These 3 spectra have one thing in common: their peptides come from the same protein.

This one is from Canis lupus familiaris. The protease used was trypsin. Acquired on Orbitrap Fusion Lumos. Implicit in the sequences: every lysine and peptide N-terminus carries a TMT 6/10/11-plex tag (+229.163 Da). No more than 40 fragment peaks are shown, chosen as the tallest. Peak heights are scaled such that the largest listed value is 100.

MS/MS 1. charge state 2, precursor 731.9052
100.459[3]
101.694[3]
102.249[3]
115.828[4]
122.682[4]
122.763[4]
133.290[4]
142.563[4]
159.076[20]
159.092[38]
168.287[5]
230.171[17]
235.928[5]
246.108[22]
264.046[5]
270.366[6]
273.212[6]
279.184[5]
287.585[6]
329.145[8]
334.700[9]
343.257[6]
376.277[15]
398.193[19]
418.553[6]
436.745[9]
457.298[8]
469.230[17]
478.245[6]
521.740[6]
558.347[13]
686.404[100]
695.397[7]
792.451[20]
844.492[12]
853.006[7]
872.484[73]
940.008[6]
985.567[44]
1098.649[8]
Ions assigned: 159.076: y2-H2O; 159.092: imm W; 230.171: tag ion; 246.108: y3-H2O; 343.257: b1; 457.298: b2; 478.245: y5; 558.347: b3; 686.404: b4; 844.492: a5; 872.484: b5; 985.567: b6; 1098.649: b7
Match: INTQWLLTSGT
Conf.: 0.90
Alternative assignments: -

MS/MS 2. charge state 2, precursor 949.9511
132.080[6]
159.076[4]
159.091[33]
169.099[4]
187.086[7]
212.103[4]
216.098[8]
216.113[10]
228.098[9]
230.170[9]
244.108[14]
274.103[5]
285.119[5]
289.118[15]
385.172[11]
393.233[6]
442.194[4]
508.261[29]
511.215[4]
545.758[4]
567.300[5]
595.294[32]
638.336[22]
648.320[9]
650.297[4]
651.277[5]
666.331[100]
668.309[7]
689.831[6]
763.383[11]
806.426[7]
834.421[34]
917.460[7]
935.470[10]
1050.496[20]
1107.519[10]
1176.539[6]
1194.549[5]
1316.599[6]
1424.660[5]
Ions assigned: 159.076: internal SA; 159.091: imm W; 169.099: internal AP; 216.113: internal GW-CO; 230.170: tag ion; 244.108: internal GW; 274.103: internal DSA; 385.172: internal PATD; 393.233: b1; 442.194: internal PATDG; 508.261: b2; 567.300: a3; 595.294: b3; 638.336: a4; 648.320: b4-H2O; 666.331: b4; 763.383: b5; 806.426: a6; 834.421: b6; 917.460: b7-H2O; 935.470: b7; 1050.496: b8; 1107.519: b9; 1176.539: b10-H2O; 1194.549: b10
Match: YDSAPATDGSGTALGWT
Conf.: 0.99
Alternative assignments: -

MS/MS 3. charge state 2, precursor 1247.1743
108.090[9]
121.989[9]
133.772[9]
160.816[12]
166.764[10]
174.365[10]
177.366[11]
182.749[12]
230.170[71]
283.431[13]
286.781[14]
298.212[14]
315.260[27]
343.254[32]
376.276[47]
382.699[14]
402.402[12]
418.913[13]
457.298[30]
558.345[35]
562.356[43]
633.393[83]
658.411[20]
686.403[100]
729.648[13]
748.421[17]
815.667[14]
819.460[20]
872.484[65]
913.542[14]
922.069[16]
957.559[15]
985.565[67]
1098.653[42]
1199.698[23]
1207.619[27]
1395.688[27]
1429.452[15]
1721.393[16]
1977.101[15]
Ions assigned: 230.170: tag ion; 315.260: a1; 343.254: b1; 376.276: y1; 457.298: b2; 558.345: b3; 562.356: y2; 633.393: y3; 658.411: a4; 686.403: b4; 748.421: y4; 819.460: y5; 872.484: b5; 985.565: b6; 1098.653: b7; 1199.698: b8; 1207.619: y9; 1395.688: y11
Match: INTQWLLTSGTTEAN[Deamidated]AWK
Conf.: 0.99
Alternative assignments: -

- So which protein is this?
  Streptavidin (P22629, Streptomyces avidinii).

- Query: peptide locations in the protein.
  YDSAPATDGSGTALGWT (84-100), INTQWLLTSGT (128-138), INTQWLLTSGTTEANAWK (128-145).

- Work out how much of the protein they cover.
  Covered residues: 35/183 (19%).